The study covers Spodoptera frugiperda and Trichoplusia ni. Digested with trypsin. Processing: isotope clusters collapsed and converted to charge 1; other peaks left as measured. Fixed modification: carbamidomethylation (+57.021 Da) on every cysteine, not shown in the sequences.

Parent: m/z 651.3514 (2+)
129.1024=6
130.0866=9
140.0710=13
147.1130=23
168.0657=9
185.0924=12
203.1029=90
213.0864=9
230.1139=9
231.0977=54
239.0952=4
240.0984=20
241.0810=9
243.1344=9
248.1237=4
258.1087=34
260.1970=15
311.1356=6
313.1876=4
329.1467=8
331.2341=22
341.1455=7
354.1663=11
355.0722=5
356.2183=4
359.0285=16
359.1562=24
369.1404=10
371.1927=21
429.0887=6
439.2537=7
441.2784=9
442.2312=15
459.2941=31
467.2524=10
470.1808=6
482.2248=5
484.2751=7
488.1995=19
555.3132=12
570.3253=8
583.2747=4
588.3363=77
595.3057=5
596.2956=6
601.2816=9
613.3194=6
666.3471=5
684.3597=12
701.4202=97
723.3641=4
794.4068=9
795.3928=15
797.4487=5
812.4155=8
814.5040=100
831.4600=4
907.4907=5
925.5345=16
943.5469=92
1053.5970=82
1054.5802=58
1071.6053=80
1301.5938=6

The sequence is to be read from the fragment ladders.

The precursor's neutral mass is 1300.688 Da, given m/z 651.3514 and charge 2+.

y-ion ladder, read starting at the C-terminus, from H2O plus a proton (19.018):
y1 147.1130: +128.0952 = K
y2 260.1970: +113.0840 = L/I
y3 331.2341: +71.0371 = A
y4 459.2941: +128.0600 = Q
y5 588.3363: +129.0422 = E
y6 701.4202: +113.0839 = L/I
y7 814.5040: +113.0838 = L/I
y8 943.5469: +129.0429 = E
y9 1071.6053: +128.0584 = Q
Difference between MH+ and the last y ion: 230.09 = perhaps E + T, or M + V (order unknown)

We read the b series from the N-terminus, starting from a proton (1.007):
b2 231.0977: +230.0904 = perhaps E + T, or M + V (order unknown)
b3 359.1562: +128.0585 = Q
b4 488.1995: +129.0433 = E
b5 601.2816: +113.0821 = L/I

Reading, N- to C-terminus: {230.0904}QELLEQALK (unresolved stretches are given as masses). Any L could be I.

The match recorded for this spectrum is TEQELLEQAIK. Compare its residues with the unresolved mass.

230.0904: TE, 230.090 by calculation
Whole peptide: calculated 1300.687 Da, measured 1300.688.

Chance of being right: 99%
Peak annotations: {"y1-H2O": 129.1024, "y1-NH3": 130.0866, "y1": 147.1130, "a2": 203.1029, "b2-H2O": 213.0864, "internal-EQ-CO": 230.1139, "b2": 231.0977, "internal-EQ-H2O": 240.0984, "internal-EL": 243.1344, "internal-EQ": 258.1087, "y2": 260.1970, "internal-EQA-H2O": 311.1356, "internal-QAI": 313.1876, "internal-EQA": 329.1467, "y3": 331.2341, "b3-H2O": 341.1455, "internal-ELL": 356.2183, "b3": 359.1562, "internal-QEL": 371.1927, "internal-LEQA": 442.2312, "y4": 459.2941, "internal-QELL": 484.2751, "b4": 488.1995, "y5-H2O": 570.3253, "b5-H2O": 583.2747, "y5": 588.3363, "b5": 601.2816, "y6": 701.4202, "y7": 814.5040, "y8-H2O": 925.5345, "y8": 943.5469, "y9-H2O": 1053.5970, "y9-NH3": 1054.5802, "y9": 1071.6053}